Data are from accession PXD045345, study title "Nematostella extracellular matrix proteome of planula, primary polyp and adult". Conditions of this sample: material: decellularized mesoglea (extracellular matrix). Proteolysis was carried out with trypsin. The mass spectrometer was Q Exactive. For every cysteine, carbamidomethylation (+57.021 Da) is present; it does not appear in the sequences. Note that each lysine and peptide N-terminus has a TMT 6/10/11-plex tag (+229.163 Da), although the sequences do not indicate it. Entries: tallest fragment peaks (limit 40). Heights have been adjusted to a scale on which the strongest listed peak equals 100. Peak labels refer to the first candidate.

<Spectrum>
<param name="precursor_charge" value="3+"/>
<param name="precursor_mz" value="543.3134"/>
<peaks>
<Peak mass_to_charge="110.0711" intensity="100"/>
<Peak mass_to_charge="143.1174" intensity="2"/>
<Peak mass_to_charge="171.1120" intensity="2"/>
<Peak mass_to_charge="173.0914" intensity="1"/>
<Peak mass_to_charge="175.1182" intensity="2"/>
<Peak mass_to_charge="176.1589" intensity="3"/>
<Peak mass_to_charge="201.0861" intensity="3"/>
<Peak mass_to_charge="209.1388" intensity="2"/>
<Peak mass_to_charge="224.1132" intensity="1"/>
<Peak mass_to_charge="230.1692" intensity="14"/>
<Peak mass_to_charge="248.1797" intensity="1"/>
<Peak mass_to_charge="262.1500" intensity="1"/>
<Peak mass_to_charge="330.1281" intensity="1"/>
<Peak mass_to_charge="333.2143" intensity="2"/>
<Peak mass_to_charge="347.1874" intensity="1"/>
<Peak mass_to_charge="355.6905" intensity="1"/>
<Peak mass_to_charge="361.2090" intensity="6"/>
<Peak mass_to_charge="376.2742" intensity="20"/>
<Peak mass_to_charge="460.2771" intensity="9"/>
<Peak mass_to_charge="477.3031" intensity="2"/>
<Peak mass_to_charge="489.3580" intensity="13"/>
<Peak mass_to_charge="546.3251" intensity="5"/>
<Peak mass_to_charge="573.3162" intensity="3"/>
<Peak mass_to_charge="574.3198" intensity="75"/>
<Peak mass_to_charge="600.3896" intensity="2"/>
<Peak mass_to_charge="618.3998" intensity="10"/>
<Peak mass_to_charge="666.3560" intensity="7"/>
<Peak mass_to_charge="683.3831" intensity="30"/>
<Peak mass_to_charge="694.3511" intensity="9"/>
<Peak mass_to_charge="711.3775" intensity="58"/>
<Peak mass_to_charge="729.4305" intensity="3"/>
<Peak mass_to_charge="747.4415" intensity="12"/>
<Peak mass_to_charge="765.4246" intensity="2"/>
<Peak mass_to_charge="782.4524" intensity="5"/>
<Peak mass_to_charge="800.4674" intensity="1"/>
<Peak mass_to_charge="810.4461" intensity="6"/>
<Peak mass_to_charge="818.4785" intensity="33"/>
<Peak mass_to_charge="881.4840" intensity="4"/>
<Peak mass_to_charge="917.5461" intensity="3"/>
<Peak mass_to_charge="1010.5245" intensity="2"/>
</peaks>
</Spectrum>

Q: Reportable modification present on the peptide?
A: None.

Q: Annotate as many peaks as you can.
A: {"376.2742": "y1 +K", "489.3580": "y2 +L", "618.3998": "y3 +E", "747.4415": "y4 +E", "818.4785": "y5 +A", "917.5461": "y6 +V", "361.2090": "b1 +M", "460.2771": "b2 +V", "574.3198": "b3 +N", "711.3775": "b4 +H", "810.4461": "b5 +V", "881.4840": "b6 +A", "1010.5245": "b7 +E", "600.3896": "y3-H2O", "729.4305": "y4-H2O", "800.4674": "y5-H2O", "694.3511": "b4-NH3", "347.1874": "b4-H2O 2+", "333.2143": "a1", "546.3251": "a3", "683.3831": "a4", "782.4524": "a5", "143.1174": "internal VA-CO", "171.1120": "internal VA", "173.0914": "internal AE-CO", "201.0861": "internal AE", "330.1281": "internal AEE", "110.0711": "immonium H", "230.1692": "intact tag"}

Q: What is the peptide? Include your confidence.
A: MVNHVAEELK, probability 0.99

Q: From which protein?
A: Peptidase M20 dimerisation domain-containing protein (NEMVEDRAFT_v1g183701, A7RZC0), residues 46 to 55.

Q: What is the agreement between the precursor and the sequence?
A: Theoretical m/z 543.3129; mass error +0.9 ppm.